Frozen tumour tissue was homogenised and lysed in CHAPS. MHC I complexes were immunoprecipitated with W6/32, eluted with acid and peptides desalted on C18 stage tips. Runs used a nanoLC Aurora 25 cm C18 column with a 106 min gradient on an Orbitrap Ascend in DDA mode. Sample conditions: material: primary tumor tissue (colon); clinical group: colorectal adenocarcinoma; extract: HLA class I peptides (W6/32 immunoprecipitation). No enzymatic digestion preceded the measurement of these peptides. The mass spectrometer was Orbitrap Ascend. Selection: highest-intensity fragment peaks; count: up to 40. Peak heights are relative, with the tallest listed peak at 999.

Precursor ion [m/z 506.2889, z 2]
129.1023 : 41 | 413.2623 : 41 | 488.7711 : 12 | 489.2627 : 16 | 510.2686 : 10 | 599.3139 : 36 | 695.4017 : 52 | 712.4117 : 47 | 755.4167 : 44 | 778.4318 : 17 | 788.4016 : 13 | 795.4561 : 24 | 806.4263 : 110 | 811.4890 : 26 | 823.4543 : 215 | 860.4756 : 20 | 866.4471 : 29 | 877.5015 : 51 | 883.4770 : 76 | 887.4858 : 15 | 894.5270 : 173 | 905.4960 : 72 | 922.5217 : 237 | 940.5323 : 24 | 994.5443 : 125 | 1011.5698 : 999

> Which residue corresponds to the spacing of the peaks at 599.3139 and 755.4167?
That is a gap of 156.1028, so it matches arginine (R) (residue mass 156.1011).

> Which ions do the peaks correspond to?
599.3139 (y6) | 755.4167 (y7) | 883.4770 (y8) | 413.2623 (b3) | 695.4017 (b6) | 823.4543 (b7) | 922.5217 (b8) | 866.4471 (y8-17) | 806.4263 (b7-17) | 905.4960 (b8-17) | 795.4561 (a7) | 894.5270 (a8) | 1011.5698 (precursor) | 510.2686 (internal-PGQQV)

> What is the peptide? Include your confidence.
KQRPGQQVA
Confidence: 99%
Alternatives: none found

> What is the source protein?
Cold shock domain-containing protein E1 (CSDE1, O75534), residues 496 to 504.